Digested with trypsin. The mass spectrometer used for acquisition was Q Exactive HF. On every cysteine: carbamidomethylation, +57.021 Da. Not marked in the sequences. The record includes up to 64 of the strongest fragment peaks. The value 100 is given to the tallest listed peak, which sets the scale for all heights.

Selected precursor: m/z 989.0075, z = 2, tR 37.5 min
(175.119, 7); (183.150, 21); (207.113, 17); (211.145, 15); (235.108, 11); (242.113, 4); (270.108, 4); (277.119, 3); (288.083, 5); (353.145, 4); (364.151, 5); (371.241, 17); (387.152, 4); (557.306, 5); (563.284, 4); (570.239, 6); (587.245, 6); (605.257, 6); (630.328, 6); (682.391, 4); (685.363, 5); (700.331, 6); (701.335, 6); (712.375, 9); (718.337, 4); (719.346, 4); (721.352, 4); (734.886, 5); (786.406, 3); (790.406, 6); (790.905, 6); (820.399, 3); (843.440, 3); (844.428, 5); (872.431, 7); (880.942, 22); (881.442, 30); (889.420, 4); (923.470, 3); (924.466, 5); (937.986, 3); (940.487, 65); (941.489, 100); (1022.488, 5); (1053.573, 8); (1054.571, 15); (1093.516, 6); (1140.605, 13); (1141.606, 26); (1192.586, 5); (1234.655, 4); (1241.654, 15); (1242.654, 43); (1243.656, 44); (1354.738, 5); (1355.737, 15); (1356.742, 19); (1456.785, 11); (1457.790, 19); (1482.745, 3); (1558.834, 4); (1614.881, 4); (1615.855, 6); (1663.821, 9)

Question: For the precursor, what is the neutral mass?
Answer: Neutral mass = 2 × (m/z − 1.00728) = 1976.000 Da.

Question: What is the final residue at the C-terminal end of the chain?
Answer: R, arginine.

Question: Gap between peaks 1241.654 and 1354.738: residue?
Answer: The separation is 113.084, consistent with leucine or isoleucine (L/I) at residue mass 113.084.

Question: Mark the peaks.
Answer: 175.12 [y1+ +R], 371.24 [y3+ +PV], 557.31 [y5+ +GE], 685.36 [y6+ +Q], 786.41 [y7+ +T], 843.44 [y8+ +G], 940.49 [y9+ +P], 1053.57 [y10+ +L], 1140.61 [y11+ +S], 1241.65 [y12+ +T], 1354.74 [y13+ +L], 235.11 [b2+ +SF], 364.15 [b3+ +E], 605.26 [b6-H2O+], 718.34 [b7-H2O+], 207.11 [a2+]

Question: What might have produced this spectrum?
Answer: {"SFEGTTLTSLPGTQGEPVR": "confident, 99%"}

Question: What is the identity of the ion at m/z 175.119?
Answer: Assignment for m/z 175.119: y1+, i.e. the last residue (R), charge 1+.